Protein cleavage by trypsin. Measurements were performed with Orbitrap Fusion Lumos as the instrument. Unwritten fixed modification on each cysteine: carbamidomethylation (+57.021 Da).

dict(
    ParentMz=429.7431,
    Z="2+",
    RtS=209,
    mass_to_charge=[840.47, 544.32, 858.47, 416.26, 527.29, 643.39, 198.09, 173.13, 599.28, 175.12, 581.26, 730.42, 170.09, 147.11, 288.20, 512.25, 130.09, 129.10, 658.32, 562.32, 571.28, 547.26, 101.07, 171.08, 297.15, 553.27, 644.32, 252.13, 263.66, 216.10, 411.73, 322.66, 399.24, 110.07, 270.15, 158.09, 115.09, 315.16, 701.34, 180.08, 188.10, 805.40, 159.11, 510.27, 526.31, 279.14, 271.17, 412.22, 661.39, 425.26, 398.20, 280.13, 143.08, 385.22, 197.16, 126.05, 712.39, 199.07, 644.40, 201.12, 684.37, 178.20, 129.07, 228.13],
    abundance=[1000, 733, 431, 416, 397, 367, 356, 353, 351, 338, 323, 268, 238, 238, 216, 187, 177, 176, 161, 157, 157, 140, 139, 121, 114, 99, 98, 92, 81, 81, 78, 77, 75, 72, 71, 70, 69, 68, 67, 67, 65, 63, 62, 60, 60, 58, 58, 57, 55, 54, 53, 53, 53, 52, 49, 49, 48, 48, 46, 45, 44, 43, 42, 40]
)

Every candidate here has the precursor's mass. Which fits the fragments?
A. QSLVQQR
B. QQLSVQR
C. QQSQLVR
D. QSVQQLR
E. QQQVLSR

Candidate D. b and y ions matched to peaks: 5 for A, 3 for B, 3 for C, 10 for D and 3 for E.

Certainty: 0.99
Fragment annotation:
175.12: y1
288.20: y2
416.26: y3
544.32: y4
643.39: y5
730.42: y6
216.10: b2
315.16: b3
571.28: b5
684.37: b6
158.09: y1-NH3
271.17: y2-NH3
399.24: y3-NH3
526.31: y4-H2O
527.29: y4-NH3
198.09: b2-H2O
199.07: b2-NH3
297.15: b3-H2O
553.27: b5-H2O
101.07: a1
188.10: a2
228.13: internal VQ